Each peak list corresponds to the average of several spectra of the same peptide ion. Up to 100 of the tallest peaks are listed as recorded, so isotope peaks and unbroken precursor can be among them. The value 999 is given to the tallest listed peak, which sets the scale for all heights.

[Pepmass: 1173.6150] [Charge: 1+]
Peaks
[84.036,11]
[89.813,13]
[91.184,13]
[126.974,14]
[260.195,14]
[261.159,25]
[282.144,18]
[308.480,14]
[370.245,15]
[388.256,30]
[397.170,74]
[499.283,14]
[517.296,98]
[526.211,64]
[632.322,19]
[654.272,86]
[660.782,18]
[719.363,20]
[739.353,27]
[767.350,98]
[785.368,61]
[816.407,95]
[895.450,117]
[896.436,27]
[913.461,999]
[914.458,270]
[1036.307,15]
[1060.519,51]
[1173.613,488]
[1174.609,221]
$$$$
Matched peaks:
y2: 260.195
y3: 388.256
y4: 517.296
y5: 632.322
y6: 719.363
y7: 816.407
y8: 913.461
y9: 1060.519
b2: 261.159
y3-H2O: 370.245
y4-H2O: 499.283
y8-H2O: 895.450
precursor: 1173.613
internal PPS: 282.144
internal PPSD: 397.170
internal PPSDE: 526.211
internal PPSDEQ: 654.272
y8+i: 914.458
precursor+i: 1174.609
Best match: IFPPSDEQLK (99%)
Mods: none | Chemical formula: C54H84N12O17 | Monoisotopic mass: 1172.6077 Da | Bond coverage: 8 of 9 | Order not fixed by the main ion series: L9-K10

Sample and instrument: Ions fragmented via HCD.